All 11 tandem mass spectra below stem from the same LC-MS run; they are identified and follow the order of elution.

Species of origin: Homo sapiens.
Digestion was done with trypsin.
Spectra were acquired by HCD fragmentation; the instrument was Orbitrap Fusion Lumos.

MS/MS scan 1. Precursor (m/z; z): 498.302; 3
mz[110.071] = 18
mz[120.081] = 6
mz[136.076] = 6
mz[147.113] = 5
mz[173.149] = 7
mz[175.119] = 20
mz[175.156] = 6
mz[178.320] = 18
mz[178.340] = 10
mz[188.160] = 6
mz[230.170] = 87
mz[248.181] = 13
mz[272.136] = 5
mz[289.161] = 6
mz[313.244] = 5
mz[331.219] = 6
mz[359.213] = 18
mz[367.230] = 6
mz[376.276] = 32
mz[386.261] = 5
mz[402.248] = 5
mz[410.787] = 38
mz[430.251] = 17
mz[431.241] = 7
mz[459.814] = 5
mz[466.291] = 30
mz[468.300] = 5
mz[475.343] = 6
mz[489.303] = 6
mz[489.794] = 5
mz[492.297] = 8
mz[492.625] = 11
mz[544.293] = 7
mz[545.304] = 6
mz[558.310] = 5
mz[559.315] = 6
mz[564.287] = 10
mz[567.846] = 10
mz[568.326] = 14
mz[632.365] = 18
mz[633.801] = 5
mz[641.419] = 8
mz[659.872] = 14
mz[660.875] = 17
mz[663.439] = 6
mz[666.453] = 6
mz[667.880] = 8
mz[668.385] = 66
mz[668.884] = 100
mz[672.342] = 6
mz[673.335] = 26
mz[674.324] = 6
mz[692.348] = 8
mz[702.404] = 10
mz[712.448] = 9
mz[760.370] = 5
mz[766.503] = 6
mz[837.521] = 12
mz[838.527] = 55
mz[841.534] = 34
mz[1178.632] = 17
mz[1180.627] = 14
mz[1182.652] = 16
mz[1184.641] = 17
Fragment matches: 230.170: whole tag | 331.219: a1 | 359.213: b1 | 376.276: y1 | 410.787: y3++ | 430.251: b2 | 468.300: y4++ | 492.297: p-H2O+++ | 492.625: p-NH3+++ | 558.310: b3 | 559.315: b6++ | 567.846: y6++ | 673.335: b4 | 760.370: b5
Best match: [TMT6plex]-EAQDSK[TMT6plex]K[TMT6plex]
Chance of being right: 98%
Intensity explained: 28%
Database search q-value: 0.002
Protein: NADH dehydrogenase [ubiquinone] 1 alpha subcomplex subunit 10, mitochondrial (NDUFA10, O95299)
Organism: Homo sapiens

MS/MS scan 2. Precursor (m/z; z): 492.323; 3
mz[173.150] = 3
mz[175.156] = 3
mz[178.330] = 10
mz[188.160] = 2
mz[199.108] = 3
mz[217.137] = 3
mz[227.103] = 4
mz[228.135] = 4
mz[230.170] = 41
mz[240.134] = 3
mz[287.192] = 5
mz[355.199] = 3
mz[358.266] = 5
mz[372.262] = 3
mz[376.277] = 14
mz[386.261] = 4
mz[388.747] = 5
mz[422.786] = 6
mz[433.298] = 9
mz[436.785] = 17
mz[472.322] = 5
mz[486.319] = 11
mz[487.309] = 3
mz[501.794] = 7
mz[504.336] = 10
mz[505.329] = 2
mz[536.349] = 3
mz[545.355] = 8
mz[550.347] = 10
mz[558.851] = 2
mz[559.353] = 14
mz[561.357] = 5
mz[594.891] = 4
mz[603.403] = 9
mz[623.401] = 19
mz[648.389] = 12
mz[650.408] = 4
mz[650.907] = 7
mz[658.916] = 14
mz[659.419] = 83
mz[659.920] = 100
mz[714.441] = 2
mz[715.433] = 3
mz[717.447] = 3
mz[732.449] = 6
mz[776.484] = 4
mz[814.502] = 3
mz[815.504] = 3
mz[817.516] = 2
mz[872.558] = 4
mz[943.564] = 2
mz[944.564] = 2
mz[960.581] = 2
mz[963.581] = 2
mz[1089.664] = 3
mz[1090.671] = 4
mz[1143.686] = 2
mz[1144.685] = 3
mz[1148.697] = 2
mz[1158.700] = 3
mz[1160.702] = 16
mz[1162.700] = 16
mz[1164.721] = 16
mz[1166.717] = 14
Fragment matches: 230.170: whole tag | 287.192: b1 | 358.266: a2 | 372.262: b3++ | 376.277: y1 | 386.261: b2 | 436.785: b4++ | 486.319: b5++ | 487.309: y2-NH3 | 504.336: y2 | 536.349: y5-H2O++ | 545.355: y5++ | 550.347: b6++ | 594.891: y6++ | 603.403: y3 | 714.441: y4-H2O | 732.449: y4 | 872.558: b4
Best match: [TMT6plex]-GVK[TMT6plex]EVQK[TMT6plex]
Chance of being right: 99%
Intensity explained: 27%
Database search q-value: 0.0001
Protein: H/ACA ribonucleoprotein complex subunit 2 (NHP2, Q9NX24)
Organism: Homo sapiens

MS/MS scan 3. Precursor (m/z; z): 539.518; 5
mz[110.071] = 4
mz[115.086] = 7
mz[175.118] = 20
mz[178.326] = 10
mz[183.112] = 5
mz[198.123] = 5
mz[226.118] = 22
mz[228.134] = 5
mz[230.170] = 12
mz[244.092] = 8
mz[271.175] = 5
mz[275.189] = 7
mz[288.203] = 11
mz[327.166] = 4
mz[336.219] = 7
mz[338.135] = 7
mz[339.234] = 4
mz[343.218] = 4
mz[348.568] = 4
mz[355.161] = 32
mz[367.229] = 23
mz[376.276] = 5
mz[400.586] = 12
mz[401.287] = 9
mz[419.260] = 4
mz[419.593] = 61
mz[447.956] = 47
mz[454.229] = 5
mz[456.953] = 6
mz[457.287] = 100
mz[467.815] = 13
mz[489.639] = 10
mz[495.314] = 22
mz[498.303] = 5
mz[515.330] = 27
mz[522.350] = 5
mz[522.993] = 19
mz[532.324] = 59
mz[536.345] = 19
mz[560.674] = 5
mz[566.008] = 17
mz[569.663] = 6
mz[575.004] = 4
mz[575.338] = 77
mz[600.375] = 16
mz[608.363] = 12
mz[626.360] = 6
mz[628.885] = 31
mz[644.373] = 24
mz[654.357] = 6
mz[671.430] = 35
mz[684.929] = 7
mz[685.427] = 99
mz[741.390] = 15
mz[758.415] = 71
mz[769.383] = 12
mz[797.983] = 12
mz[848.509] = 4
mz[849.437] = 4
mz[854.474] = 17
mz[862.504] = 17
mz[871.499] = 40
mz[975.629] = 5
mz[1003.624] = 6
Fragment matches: 110.071: imm(H) | 175.118: y1 | 198.123: internal-PQ-CO | 226.118: internal-PQ | 228.134: internal-LN | 230.170: whole tag | 244.092: internal-NE | 271.175: y2-NH3 | 288.203: y2 | 339.234: a1 | 355.161: internal-PQE | 367.229: b1 | 400.586: b6+++ | 401.287: y3 | 419.593: b7+++ | 454.229: internal-PQEV | 457.287: b8+++ | 467.815: b4++ | 489.639: b9+++ | 498.303: y4-NH3 | 515.330: y4 | 532.324: b10+++ | 536.345: b5++ | 575.338: b11+++ | 600.375: b6++ | 608.363: b12+++ | 626.360: y5-H2O | 628.885: b7++ | 644.373: y5 | 654.357: y11-NH3++ | 685.427: b8++ | 741.390: y6-NH3 | 758.415: y6 | 797.983: b10++ | 854.474: y7-NH3 | 862.504: b11++ | 871.499: y7
Best match: [TMT6plex]-HPIK[TMT6plex]HQGLPQEVLNENLLR
Chance of being right: 99%
Intensity explained: 77%
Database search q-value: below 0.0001
Protein: Alpha-S1-casein (CSN1S1, P02662)
Organism: Bos taurus

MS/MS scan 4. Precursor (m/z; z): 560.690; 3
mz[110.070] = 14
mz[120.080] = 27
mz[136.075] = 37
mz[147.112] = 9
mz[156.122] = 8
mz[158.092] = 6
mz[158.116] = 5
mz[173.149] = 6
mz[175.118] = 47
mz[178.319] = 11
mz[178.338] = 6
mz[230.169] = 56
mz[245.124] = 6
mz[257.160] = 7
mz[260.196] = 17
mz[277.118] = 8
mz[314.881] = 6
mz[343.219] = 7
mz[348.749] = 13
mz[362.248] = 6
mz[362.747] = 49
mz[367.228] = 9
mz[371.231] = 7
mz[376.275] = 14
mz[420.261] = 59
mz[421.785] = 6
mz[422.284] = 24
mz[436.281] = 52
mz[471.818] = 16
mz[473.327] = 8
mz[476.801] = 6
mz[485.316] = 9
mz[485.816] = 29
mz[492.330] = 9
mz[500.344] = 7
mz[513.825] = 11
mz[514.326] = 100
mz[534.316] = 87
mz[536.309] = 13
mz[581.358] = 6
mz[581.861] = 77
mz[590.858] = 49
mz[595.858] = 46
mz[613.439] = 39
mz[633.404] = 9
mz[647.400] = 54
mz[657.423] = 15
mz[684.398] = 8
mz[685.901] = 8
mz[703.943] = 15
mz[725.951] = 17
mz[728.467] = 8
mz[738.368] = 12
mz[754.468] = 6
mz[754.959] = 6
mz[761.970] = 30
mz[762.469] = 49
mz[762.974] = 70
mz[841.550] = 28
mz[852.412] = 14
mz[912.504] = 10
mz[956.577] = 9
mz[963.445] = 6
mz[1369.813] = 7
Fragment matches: 110.070: imm(H) | 158.092: y1-NH3 | 175.118: y1 | 230.169: whole tag | 257.160: y2-NH3 | 362.747: b2++ | 367.228: b1 | 420.261: b3++ | 476.801: b4++ | 534.316: b5++ | 590.858: b6++ | 613.439: y5 | 647.400: b7++ | 657.423: y9++ | 703.943: b8++ | 728.467: y6 | 841.550: y7 | 956.577: y8
Best match: [TMT6plex]-HK[TMT6plex]DIDILIVR
Chance of being right: 99%
Intensity explained: 39%
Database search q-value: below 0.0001
Protein: Isocitrate dehydrogenase [NAD] subunit gamma, mitochondrial (IDH3G, P51553)
Organism: Homo sapiens

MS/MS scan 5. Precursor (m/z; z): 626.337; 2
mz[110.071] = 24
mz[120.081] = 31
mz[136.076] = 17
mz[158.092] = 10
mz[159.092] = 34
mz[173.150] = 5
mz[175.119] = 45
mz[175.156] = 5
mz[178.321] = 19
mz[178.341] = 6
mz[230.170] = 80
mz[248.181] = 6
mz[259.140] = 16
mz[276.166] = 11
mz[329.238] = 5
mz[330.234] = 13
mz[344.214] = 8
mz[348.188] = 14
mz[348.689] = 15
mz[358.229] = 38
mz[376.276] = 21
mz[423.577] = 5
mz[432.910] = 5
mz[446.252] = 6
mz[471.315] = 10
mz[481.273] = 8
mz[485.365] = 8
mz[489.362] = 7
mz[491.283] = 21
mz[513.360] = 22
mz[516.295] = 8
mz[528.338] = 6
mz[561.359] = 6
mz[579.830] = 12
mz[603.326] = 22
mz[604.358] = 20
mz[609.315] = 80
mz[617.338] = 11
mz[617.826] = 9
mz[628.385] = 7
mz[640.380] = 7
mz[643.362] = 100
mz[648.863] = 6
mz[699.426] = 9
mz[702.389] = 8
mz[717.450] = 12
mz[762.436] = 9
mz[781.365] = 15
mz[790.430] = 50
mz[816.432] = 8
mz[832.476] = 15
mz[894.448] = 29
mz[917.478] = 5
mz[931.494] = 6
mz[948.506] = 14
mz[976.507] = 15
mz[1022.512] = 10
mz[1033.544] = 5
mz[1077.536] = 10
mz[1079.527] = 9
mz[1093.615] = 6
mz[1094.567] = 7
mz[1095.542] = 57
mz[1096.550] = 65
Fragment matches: 120.081: imm(F) | 158.092: y1-NH3 | 159.092: imm(W) | 175.119: y1 | 230.170: whole tag | 259.140: y2-NH3 | 276.166: y2 | 330.234: a1 | 358.229: b1 | 471.315: b2 | 528.338: b3 | 609.315: y4 | 617.338: p-H2O++ | 617.826: p-NH3++ | 643.362: b4 | 762.436: a5 | 781.365: y6 | 790.430: b5 | 894.448: y7 | 976.507: b6
Best match: [TMT6plex]-QLGDFWTR
Chance of being right: 99%
Intensity explained: 52%
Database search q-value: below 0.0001
Protein: Laminin subunit beta-3 (LAMB3, Q13751)
Organism: Homo sapiens
Looks chimeric with: [TMT6plex]-NFILDQTNVSAAAQR (3+), giving 491.283: b2 | 603.326: y6 | 702.389: y7 | 717.450: b4 | 816.432: y8 | 832.476: b5 | 917.478: y9

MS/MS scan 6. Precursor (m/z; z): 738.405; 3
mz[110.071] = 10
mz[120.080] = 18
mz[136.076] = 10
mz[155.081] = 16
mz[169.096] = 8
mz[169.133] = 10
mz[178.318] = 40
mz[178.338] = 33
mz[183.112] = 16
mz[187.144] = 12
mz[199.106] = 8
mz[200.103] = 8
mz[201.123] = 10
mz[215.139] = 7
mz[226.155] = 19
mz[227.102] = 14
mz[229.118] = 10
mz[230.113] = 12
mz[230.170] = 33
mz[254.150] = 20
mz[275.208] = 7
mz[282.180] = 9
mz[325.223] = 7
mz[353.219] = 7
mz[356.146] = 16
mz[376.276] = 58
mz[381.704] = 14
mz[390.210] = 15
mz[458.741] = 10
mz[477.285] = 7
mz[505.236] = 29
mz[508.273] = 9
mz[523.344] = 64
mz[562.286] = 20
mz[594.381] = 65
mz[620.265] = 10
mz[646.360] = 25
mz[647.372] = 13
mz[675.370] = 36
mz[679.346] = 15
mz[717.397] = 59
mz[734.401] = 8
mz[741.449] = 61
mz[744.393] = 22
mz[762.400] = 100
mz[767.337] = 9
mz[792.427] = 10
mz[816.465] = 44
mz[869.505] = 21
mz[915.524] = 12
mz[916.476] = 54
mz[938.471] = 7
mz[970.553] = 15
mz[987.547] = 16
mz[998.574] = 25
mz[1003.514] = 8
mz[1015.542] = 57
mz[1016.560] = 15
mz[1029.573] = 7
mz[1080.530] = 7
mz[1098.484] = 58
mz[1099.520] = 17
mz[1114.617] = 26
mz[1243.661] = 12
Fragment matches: 120.080: imm(F) | 155.081: internal-PG | 183.112: internal-IS-H2O | 201.123: internal-IS | 229.118: internal-VE | 230.113: internal-TQ | 230.170: whole tag | 254.150: internal-PGV | 353.219: internal-PGVV | 376.276: y1 | 523.344: y2 | 562.286: b3 | 594.381: y3 | 647.372: a4 | 675.370: b4 | 717.397: y11-H2O++ | 741.449: y4 | 744.393: b5-H2O | 762.400: b5 | 869.505: y5 | 916.476: b7 | 970.553: y6 | 987.547: a8 | 1015.542: b8 | 1114.617: b9 | 1243.661: b10
Best match: [TMT6plex]-ATC[Carbamidomethyl]ISPGVVETQFAFK[TMT6plex]
Chance of being right: 99%
Intensity explained: 59%
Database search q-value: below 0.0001
Protein: Dehydrogenase/reductase SDR family member 11 (DHRS11, Q6UWP2)
Organism: Homo sapiens

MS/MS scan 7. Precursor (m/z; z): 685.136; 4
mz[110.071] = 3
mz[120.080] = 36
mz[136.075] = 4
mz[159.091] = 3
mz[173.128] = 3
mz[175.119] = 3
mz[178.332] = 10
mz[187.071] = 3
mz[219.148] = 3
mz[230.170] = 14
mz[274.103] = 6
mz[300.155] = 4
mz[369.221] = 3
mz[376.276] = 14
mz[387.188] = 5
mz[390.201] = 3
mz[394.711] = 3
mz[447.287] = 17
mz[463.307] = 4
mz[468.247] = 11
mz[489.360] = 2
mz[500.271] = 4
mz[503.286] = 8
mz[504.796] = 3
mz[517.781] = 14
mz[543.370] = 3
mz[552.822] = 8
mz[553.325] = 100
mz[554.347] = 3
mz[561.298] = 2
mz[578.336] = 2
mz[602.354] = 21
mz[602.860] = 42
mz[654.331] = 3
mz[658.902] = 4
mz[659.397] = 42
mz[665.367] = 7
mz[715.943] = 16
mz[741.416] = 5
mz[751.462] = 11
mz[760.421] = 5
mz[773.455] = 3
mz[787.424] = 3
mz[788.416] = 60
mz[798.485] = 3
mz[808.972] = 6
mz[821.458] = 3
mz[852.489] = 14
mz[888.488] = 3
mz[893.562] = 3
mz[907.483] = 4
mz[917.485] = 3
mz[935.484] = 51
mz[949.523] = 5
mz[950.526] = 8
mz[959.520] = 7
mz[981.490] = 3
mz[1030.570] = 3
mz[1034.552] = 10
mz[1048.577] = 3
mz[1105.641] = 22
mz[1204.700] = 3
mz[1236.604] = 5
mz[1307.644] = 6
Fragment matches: 120.080: imm(F) | 187.071: internal-GE | 230.170: whole tag | 274.103: internal-SDA | 300.155: internal-DAL | 369.221: y5+++ | 376.276: y1 | 387.188: internal-SDAL | 390.201: b1 | 447.287: y3++ | 503.286: b2 | 504.796: y4++ | 553.325: y5++ | 602.354: b3 | 602.860: y6++ | 659.397: y7++ | 715.943: y8++ | 751.462: y9++ | 760.421: a5 | 788.416: b5 | 808.972: y10++ | 852.489: y11++ | 893.562: y3 | 907.483: a6 | 917.485: b6-H2O | 935.484: b6 | 1034.552: b7 | 1105.641: y5 | 1204.700: y6 | 1236.604: b9 | 1307.644: b10
Best match: [TMT6plex]-C[Carbamidomethyl]LVGEFVSDALLVPDK[TMT6plex]C[Carbamidomethyl]K[TMT6plex]
Chance of being right: 99%
Intensity explained: 78%
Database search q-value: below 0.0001
Protein: Amyloid-beta precursor protein (APP, P05067)
Organism: Homo sapiens

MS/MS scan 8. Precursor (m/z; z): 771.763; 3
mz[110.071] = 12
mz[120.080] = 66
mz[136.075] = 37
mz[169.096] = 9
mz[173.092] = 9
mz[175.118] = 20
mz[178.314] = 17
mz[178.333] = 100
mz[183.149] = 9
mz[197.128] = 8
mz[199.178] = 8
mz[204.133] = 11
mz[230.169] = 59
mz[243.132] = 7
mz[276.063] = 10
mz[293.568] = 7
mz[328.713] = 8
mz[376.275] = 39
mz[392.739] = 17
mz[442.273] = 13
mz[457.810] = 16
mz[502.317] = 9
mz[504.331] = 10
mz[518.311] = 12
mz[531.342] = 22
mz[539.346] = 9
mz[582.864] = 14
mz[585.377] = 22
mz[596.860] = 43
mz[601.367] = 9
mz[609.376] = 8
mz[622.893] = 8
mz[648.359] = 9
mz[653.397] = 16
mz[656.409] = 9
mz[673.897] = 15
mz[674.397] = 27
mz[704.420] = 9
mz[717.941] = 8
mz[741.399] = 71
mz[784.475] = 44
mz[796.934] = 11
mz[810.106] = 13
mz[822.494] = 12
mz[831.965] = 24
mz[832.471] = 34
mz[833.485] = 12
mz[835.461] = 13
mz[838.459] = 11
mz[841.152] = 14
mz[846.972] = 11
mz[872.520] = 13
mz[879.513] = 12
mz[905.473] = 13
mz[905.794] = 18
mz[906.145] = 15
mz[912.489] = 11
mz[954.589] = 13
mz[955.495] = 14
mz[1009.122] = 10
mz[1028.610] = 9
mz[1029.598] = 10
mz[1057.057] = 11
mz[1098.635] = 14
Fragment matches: 120.080: imm(F) | 175.118: y1 | 230.169: whole tag | 585.377: b3 | 656.409: b4 | 741.399: y6 | 784.475: b5 | 954.589: b7 | 955.495: y8 | 1098.635: b9
Best match: [TMT6plex]-LLEAQVASGFLVDPLNNQR
Chance of being right: 90%
Intensity explained: 28%
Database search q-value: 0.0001
Protein: Epiplakin (EPPK1, P58107)
Organism: Homo sapiens

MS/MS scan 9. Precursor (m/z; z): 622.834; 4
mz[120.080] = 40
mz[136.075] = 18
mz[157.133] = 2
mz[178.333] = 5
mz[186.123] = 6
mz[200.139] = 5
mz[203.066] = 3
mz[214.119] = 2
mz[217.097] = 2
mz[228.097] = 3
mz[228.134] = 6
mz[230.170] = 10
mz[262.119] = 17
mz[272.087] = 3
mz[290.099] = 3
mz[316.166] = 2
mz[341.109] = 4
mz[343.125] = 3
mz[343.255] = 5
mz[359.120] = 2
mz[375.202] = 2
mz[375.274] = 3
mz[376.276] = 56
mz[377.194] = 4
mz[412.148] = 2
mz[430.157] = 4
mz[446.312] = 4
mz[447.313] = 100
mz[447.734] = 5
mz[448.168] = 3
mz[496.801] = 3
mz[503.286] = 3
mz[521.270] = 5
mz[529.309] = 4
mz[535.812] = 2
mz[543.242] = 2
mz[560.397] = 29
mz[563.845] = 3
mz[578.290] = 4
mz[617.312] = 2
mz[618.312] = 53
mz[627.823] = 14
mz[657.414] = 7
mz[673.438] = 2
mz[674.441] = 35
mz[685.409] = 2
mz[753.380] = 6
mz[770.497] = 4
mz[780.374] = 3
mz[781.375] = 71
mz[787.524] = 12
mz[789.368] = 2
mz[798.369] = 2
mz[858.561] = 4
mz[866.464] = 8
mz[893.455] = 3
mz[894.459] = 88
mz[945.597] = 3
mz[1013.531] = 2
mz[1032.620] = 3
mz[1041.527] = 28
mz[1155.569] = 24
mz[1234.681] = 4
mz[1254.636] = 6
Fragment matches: 120.080: imm(F) | 136.075: imm(Y) | 186.123: internal-NV-CO | 200.139: internal-LN-CO | 203.066: internal-SD | 214.119: internal-NV | 228.134: internal-LN | 230.170: whole tag | 262.119: internal-FN | 272.087: internal-SDS-H2O | 290.099: internal-SDS | 343.255: b1 | 375.202: internal-LFN | 376.276: y1 | 447.313: y2 | 503.286: b2 | 560.397: y3 | 618.312: b3 | 657.414: y4-NH3 | 674.441: y4 | 753.380: a4 | 770.497: y5-NH3 | 781.375: b4 | 787.524: y5 | 858.561: y6 | 866.464: a5 | 894.459: b5 | 945.597: y7 | 1013.531: a6 | 1032.620: y8 | 1041.527: b6 | 1155.569: b7 | 1234.681: y10 | 1254.636: b8
Best match: [TMT6plex]-IC[Carbamidomethyl]DYLFNVSDSSALNLAK[TMT6plex]
Chance of being right: 99%
Intensity explained: 87%
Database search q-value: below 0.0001
Protein: Double-stranded RNA-specific adenosine deaminase (ADAR, P55265)
Organism: Homo sapiens

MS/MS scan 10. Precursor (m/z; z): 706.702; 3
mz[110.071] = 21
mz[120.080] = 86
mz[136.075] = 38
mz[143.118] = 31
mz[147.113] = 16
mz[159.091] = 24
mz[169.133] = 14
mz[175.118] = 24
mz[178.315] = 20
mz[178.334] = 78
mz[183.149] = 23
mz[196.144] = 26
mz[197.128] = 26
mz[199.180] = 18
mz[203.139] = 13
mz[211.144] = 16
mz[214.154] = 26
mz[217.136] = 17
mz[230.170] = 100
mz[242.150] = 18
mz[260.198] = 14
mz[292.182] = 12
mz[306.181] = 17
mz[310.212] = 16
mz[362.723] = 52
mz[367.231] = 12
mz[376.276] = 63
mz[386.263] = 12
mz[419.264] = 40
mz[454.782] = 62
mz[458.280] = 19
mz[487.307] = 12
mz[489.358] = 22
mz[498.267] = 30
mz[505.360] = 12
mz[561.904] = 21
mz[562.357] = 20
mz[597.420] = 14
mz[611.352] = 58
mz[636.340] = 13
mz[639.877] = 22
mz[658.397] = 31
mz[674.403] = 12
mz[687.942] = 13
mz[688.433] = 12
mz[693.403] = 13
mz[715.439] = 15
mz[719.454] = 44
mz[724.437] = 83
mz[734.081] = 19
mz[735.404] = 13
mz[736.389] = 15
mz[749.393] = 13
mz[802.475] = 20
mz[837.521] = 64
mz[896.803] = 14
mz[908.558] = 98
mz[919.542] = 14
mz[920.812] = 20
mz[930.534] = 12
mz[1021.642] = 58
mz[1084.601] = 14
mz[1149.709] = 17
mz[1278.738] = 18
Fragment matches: 110.071: imm(H) | 120.080: imm(F) | 203.139: y2 | 230.170: whole tag | 242.150: y3-H2O | 306.181: b3++ | 362.723: b4++ | 367.231: b1 | 419.264: b5++ | 454.782: b6++ | 498.267: b2 | 611.352: b3 | 639.877: b9++ | 724.437: b4 | 837.521: b5 | 908.558: b6 | 1021.642: b7 | 1149.709: b8 | 1278.738: b9
Best match: [TMT6plex]-HMLLLAIQEC[Carbamidomethyl]SEGFGLA
Chance of being right: 99%
Intensity explained: 48%
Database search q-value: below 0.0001
Protein: E3 ubiquitin-protein ligase HUWE1 (HUWE1, Q7Z6Z7)
Organism: Homo sapiens

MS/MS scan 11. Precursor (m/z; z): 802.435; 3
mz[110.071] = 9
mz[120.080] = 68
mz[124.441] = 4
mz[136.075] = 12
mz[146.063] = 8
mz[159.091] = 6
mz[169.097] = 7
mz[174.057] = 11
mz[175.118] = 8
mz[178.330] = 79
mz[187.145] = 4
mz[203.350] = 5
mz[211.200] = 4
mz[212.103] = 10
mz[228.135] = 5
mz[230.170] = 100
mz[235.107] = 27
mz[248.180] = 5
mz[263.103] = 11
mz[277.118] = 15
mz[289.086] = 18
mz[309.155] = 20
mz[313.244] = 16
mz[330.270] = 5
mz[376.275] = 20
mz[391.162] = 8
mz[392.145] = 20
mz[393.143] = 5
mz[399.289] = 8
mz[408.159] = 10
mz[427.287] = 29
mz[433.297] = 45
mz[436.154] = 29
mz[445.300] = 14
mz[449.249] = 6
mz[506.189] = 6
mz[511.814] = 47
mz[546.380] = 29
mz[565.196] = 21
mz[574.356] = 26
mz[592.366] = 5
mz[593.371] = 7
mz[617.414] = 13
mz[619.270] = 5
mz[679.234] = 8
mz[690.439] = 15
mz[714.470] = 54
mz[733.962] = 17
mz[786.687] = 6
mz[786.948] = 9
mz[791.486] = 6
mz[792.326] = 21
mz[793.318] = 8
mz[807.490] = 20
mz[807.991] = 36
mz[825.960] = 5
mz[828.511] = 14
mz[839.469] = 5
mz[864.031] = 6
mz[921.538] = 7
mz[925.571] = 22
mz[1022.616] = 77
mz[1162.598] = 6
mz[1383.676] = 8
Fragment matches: 120.080: imm(F) | 146.063: a1 | 169.097: internal-PA | 174.057: b1 | 212.103: internal-PN | 228.135: internal-NL | 230.170: whole tag | 235.107: internal-FS | 263.103: internal-DF | 277.118: internal-FE | 289.086: b2 | 309.155: internal-PPN | 376.275: y1 | 391.162: internal-FEN | 392.145: internal-DFE | 408.159: a3 | 433.297: y2 | 436.154: b3 | 506.189: internal-DFEN | 511.814: y8++ | 546.380: y3 | 565.196: b4 | 574.356: internal-FSK[TMT6plex]-H2O | 592.366: internal-FSK[TMT6plex] | 617.414: y4 | 679.234: b5 | 690.439: y9++ | 714.470: y5 | 733.962: y10++ | 792.326: b6 | 807.490: y11++ | 807.991: y11++ isotope | 828.511: y6 | 864.031: y12++ | 925.571: y7 | 1022.616: y8 | 1383.676: b9
Best match: [Acetyl]-MDFENLFSK[TMT6plex]PPNPALGK[TMT6plex]
Chance of being right: 99%
Intensity explained: 76%
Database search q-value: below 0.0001
Protein: Zinc finger CCCH domain-containing protein 8 (ZC3H8, Q8N5P1)
Organism: Homo sapiens